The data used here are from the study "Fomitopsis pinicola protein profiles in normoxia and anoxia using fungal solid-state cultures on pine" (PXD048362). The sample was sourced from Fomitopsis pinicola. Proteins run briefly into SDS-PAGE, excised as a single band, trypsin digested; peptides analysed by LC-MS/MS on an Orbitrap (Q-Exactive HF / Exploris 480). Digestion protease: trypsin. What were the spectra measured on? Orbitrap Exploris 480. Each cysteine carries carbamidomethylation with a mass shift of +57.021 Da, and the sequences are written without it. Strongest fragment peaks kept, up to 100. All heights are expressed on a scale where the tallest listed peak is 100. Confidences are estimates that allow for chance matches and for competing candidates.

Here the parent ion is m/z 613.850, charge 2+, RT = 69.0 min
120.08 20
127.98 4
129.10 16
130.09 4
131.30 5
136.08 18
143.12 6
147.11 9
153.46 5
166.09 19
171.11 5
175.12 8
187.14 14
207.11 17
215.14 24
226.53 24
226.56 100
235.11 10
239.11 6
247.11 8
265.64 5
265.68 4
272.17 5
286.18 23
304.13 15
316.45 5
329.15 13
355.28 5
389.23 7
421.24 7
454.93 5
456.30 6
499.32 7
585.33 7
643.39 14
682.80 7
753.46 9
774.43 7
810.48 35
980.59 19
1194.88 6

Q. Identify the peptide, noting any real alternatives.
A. {"VM[+15.9949]GIGPSIAIPR": "high"}

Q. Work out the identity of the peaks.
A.
  810.48 y8
  980.59 y10
  304.13 b3
  753.46 y7
  175.12 y1
  247.11 b2
  456.30 y4
  272.17 y2

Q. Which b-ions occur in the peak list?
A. b2 and b3.